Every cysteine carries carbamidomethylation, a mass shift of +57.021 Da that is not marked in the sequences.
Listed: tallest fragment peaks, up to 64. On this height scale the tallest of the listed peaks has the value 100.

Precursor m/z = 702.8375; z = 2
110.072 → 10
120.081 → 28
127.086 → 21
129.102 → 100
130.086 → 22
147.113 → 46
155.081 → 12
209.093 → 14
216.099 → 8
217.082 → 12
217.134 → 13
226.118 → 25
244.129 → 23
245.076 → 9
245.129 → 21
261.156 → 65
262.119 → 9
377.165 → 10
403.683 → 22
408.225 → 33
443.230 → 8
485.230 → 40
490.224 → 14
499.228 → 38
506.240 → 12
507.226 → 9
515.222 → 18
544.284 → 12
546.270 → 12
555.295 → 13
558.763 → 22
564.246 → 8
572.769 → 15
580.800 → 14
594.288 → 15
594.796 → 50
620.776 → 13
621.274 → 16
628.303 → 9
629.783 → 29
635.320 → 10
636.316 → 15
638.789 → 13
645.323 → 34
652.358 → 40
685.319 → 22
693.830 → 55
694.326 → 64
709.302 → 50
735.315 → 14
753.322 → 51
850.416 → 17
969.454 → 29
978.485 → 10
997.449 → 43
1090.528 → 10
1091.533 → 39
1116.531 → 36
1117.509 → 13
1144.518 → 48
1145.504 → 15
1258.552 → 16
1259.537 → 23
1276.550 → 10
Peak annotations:
- imm H, 110.072
- imm F, 120.081
- y1-H2O, 129.102
- y1-NH3, 130.086
- y1, 147.113
- a2, 217.082
- PF-CO internal, 217.134
- y2-NH3, 244.129
- b2, 245.076
- PF internal, 245.129
- y2, 261.156
- FN internal, 262.119
- b7++, 377.165
- y3, 408.225
- b9-H2O++, 490.224
- b9++, 499.228
- PFFN internal, 506.240
- b5, 515.222
- y4, 555.295
- b10-NH3++, 564.246
- b10++, 572.769
- y10++, 580.800
- b11-H2O++, 620.776
- b11-NH3++, 621.274
- b11++, 629.783
- y5-NH3, 635.320
- y11-H2O++, 636.316
- y11++, 645.323
- precursor-H2O++, 693.830
- precursor-NH3++, 694.326
- b7-H2O, 735.315
- b7, 753.322
- a9, 969.454
- b9, 997.449
- b10, 1144.518
- b11, 1258.552
Top candidate: DEGGRHTPFFNK
Est. probability: 99%
Mods: none | Elemental formula: C62H89N19O19 | Theoretical neutral mass: 1403.6582 Da | Error: +1.6 ppm | Bond coverage: 8 of 11 | Protein's organism: Anaerostipes caccae | Precursor neutral mass: 1403.660 Da | Order not shown by the fragments: G3-R5, H6-T7

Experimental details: Organisms in this study: Anaerostipes caccae and Pseudoramibacter alactolyticus. The sample: material: cells; time: mid-exponential phase. Proteins were digested with trypsin. Instrument used: Q Exactive. Fragmentation used: HCD.